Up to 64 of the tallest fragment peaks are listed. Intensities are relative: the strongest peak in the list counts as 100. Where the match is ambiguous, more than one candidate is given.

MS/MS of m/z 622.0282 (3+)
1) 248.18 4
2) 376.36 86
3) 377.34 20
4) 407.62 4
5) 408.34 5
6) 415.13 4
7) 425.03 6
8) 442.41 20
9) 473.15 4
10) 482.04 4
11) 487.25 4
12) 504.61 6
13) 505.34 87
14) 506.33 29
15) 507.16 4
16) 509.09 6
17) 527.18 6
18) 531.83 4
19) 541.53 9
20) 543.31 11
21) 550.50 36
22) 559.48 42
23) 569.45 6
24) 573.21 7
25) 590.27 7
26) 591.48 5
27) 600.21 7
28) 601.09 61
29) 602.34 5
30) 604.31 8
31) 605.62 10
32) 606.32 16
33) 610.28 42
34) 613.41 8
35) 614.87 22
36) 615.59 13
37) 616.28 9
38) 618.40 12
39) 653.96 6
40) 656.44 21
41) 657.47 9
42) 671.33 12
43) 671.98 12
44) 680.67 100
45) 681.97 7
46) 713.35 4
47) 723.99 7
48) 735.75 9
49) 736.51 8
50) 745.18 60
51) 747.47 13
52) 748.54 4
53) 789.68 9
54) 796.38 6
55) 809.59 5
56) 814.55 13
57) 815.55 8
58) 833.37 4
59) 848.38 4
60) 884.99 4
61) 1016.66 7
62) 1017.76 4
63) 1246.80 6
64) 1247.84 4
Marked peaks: 376.36 (y1), 377.34 (y1 M+1), 442.41 (b2 or b7-H2O(2+)), 487.25 (y2-H2O), 505.34 (y2), 506.33 (y2 M+1), 543.31 (b3), 550.50 (b9-H2O(2+)), 559.48 (b9(2+)), 614.87 (b10-H2O(2+)), 616.28 (precursor-H2O(3+)), 618.40 (y3), 656.44 (b4), 657.47 (b4 M+1), 671.33 (b11-H2O(2+)), 680.67 (b11(2+)), 713.35 (b5), 745.18 (b12(2+)), 747.47 (y4), 748.54 (y4 M+1), 814.55 (b6), 815.55 (b6 M+1), 848.38 (y5), 1016.66 (b8), 1017.76 (b8 M+1), 1246.80 (b10), 1247.84 (b10 M+1)
Match: [TMT6plex]-LVTIGTSDTELEK[TMT6plex]
Posterior probability: 0.99
Elemental formula: C76[13C]8H144N16[15N]2O28; Precursor error: +1.1 ppm; Intensity explained: 66%; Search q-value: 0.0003; Protein: Alpha-1,6-mannosyl-glycoprotein 2-beta-N-acetylglucosaminyltransferase (PAPYR_3117, A0ABQ8US04); Location: 397-409; Protein's organism: Paratrimastix pyriformis; Residues the ladder does not order: L1-T3, S7-D8

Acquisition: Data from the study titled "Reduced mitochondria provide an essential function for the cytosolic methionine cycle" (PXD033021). Taxon: Paratrimastix pyriformis. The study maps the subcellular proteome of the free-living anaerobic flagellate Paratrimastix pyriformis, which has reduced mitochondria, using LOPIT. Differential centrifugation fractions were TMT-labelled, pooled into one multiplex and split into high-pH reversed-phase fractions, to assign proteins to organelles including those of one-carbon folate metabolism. Sample details: material: cells; tmt channels: differential centrifugation subcellular fractions (LOPIT). Digestion enzyme: trypsin. Setup: Orbitrap Fusion, CID. Low-resolution MS/MS; allow 0.5 m/z on fragment masses.